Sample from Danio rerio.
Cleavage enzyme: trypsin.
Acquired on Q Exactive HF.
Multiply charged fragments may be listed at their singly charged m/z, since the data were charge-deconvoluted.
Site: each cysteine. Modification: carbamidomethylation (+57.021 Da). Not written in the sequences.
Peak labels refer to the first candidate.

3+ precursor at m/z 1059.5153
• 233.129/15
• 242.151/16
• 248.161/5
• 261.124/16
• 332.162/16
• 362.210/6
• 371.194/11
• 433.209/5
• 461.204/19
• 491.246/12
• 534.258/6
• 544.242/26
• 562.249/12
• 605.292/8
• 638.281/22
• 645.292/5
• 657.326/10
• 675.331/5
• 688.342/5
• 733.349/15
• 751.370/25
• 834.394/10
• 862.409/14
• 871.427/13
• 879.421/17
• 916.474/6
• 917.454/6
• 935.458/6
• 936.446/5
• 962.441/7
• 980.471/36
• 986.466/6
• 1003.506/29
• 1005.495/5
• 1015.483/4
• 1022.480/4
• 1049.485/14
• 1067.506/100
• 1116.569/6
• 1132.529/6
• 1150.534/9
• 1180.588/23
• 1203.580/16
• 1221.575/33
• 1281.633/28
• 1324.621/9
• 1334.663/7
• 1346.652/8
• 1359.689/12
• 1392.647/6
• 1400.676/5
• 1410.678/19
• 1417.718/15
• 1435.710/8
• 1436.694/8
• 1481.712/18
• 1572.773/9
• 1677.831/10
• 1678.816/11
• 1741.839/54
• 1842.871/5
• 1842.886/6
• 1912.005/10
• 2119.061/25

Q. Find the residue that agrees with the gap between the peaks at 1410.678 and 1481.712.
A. The step is 71.034; alanine (A) has residue mass 71.037 and matches it.

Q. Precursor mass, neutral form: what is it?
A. 3175.524 Da; that is (m/z − 1.00728) times 3.

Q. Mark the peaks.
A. 248.161 y2+ +TK; 362.210 y3+ +N; 491.246 y4+ +E; 638.281 y5+ +M[Oxidation]; 751.370 y6+ +L; 879.421 y7+ +Q; 980.471 y8+ +T; 1067.506 y9+ +S; 1180.588 y10+ +I; 1281.633 y11+ +T; 1410.678 y12+ +E; 1481.712 y13+ +A; 1741.839 y15+ +PY; 871.427 y15++; 1842.886 y16+ +T; 242.151 b2+ +LQ; 371.194 b3+ +E; 534.258 b4+ +Y; 605.292 b5+ +A; 733.349 b6+ +Q; 834.394 b7+ +T; 935.458 b8+ +T; 1022.480 b9+ +S; 1150.534 b10+ +Q; 1221.575 b11+ +A; 1334.663 b12+ +L; 1435.710 b13+ +T; 862.409 y7-NH3+; 916.474 y8-CH4SO+; 1003.506 y9-CH4SO+; 1049.485 y9-H2O+; 1417.718 y13-CH4SO+; 1005.495 y18-NH3++; 1132.529 b10-H2O+; 1203.580 b11-H2O+; 1677.831 b15-H2O+; 1678.816 b15-NH3+; 233.129 int PY-CO; 261.124 int PY; 332.162 int PYA; 433.209 int TPYA; 461.204 int PYAE; 562.249 int PYAET; 675.331 int PYAETI

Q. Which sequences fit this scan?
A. LQEYAQTTSQALTPYAETISTQLM[Oxidation]ENTK
Estimated confidence: 99%

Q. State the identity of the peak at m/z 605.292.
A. The signal at m/z 605.292 is annotated b5+: the first 5 residues (LQEYA), charge 1+.

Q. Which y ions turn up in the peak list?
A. y2, y3, y4, y5, y6, y7, y8, y9, y10, y11, y12, y13, y15 and y16.

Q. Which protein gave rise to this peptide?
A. Apolipoprotein A-Ia (apoa1a, O42363), residues 73 to 100.

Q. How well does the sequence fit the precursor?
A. Calculated m/z: 1059.5150; error: +0.3 ppm.